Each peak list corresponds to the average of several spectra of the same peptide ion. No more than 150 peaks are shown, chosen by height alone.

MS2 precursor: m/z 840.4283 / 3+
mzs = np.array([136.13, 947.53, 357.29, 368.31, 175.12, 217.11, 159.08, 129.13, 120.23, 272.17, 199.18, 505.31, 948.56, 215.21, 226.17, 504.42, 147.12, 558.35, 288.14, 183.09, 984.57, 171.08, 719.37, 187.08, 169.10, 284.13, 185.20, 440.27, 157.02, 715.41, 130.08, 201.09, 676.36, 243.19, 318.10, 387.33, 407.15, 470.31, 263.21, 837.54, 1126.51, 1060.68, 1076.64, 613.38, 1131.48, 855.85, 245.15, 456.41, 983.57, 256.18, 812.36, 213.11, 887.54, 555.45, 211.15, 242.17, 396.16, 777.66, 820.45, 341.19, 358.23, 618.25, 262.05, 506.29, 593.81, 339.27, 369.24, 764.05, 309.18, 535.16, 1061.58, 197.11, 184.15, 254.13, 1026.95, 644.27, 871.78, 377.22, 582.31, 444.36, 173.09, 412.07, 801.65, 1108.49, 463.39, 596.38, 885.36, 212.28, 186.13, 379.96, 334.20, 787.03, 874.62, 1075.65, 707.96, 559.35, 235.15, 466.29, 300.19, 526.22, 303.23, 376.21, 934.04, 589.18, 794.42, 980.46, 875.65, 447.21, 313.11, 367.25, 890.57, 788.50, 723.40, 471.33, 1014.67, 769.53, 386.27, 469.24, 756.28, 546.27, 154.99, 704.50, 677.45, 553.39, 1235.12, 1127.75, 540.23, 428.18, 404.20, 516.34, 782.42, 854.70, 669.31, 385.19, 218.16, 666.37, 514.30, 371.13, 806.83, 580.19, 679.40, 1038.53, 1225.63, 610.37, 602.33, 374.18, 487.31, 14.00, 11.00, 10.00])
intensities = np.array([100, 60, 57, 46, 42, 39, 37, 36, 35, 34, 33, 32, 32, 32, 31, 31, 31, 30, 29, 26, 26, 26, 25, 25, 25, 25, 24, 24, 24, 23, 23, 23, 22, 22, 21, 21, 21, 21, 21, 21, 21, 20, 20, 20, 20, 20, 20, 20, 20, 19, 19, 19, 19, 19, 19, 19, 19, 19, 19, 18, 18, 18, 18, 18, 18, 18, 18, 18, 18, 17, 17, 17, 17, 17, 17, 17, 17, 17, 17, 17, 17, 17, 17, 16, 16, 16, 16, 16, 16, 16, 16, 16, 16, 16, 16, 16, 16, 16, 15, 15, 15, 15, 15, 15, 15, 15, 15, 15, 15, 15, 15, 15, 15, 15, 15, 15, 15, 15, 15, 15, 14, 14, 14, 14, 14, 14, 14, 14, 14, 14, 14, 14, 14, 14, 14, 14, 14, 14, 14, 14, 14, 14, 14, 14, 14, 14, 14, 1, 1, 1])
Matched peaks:
120.23  F immonium
129.13  y1-H2O
136.13  Y immonium
147.12  y1
199.18  b2-H2O
217.11  b2
242.17  y2-H2O
243.19  y2-NH3
288.14  b3
357.29  y3
358.23  y3 13C
487.31  y4-NH3
504.42  y4
582.31  b5
613.38  b12++
676.36  y6
787.03  b15++
812.36  b7
854.70  y17++
890.57  y8
947.53  y9
948.56  y9 13C
980.46  b9-H2O
1060.68  y10
1061.58  y10 13C
1108.49  b11-H2O
1126.51  b11
1225.63  b12
Candidate sequences: {"TDAFFETSVAGVYAIGDVATFPLK": 0.99}
Modifications: none
Chemical formula: C118H175N25O36
Calculated monoisotopic mass: 2518.2632 Da
Intensity explained: 26%

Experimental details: Sample species: Zea mays. These are HCD spectra. Fragment masses are of low resolution, good to about 0.5 m/z.